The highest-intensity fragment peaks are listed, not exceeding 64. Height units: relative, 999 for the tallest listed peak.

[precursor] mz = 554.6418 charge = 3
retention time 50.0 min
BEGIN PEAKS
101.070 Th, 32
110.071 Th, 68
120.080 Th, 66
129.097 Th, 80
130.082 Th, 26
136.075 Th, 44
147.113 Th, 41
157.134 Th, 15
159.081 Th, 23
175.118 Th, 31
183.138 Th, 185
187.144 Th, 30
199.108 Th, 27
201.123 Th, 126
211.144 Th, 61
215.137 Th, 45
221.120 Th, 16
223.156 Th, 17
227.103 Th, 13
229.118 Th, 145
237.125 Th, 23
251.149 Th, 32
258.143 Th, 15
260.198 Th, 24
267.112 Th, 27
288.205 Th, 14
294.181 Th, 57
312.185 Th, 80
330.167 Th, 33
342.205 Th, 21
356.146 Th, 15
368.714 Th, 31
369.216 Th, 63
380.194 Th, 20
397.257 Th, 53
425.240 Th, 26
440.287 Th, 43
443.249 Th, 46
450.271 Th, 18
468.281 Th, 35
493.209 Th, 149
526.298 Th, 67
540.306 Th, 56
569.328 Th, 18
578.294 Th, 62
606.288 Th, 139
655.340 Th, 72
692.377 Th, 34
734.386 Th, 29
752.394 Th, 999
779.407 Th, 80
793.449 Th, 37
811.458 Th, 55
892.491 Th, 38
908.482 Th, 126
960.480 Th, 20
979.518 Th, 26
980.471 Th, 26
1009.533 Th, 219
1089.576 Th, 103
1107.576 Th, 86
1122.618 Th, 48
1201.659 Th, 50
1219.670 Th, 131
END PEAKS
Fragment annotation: [(147.11, "y1"), (260.20, "y2"), (397.26, "y3"), (526.30, "y4"), (655.34, "y5"), (752.39, "y6"), (908.48, "y8"), (1009.53, "y9"), (1122.62, "y10"), (1219.67, "y11"), (229.12, "b2"), (342.21, "b3"), (443.25, "b4"), (540.31, "b5"), (811.46, "b8"), (734.39, "y6-H2O"), (1201.66, "y11-H2O"), (425.24, "b4-H2O"), (793.45, "b8-H2O"), (201.12, "a2"), (199.11, "TP internal"), (211.14, "PL internal"), (223.16, "HI-CO internal"), (227.10, "PE internal"), (251.15, "HI internal"), (258.14, "TGV internal"), (330.17, "DIT internal"), (356.15, "PEE internal"), (369.22, "PLTG internal"), (380.19, "EHI internal"), (468.28, "PLTGV internal"), (606.29, "PEEHI internal"), (110.07, "imm H")]
Peptide call: LDITPLTGVPEEHIK
Chance of being right: 0.99
PTMs: none
Molecular formula: C75H124N18O24
Mass error: -0.0 ppm
Cleavages seen: 13 of 14
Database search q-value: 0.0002
Protein match: NADH dehydrogenase [ubiquinone] iron-sulfur protein 4, mitochondrial (NDUFS4, A0AAD8FP81)
Order taken from the database: L1-D2

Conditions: In terms of species, the sample is from Acipenser baerii. The digest was prepared with trypsin. Instrument used: Orbitrap Exploris 480.